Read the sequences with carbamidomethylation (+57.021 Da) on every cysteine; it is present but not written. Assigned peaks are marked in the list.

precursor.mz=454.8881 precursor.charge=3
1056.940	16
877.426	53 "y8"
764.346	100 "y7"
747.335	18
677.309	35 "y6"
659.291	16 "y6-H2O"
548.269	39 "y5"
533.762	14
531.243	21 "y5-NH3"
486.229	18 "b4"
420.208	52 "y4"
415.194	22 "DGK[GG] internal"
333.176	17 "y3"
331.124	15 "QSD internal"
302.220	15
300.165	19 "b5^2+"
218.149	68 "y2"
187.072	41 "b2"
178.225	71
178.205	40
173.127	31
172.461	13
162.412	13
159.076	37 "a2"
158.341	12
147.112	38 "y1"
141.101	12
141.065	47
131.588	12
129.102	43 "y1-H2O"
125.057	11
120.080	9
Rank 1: ADGK[GG]ISEQSDAK
Confidence: very high, 99%
Could also be: none
Mods: a diglycine remnant of ubiquitin on K4
Formula: C54H91N17O24
Calculated mass: 1361.6423 Da
Error: +0.1 ppm
Cleavages seen: 9 of 11
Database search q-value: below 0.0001
Precursor neutral mass: 1361.642 Da

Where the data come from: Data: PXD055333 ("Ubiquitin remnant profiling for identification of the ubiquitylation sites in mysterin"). organism=Homo sapiens. Recorded for this sample: strain: HEK293T; material: cells; genotype: mysterin RING finger mutant (H4014N) overexpression; extract: K-ε-GG ubiquitin remnant peptide enrichment. Enzymatic digestion was performed using trypsin. The fragmentation method was HCD, and the measurements were made on Orbitrap Fusion Lumos.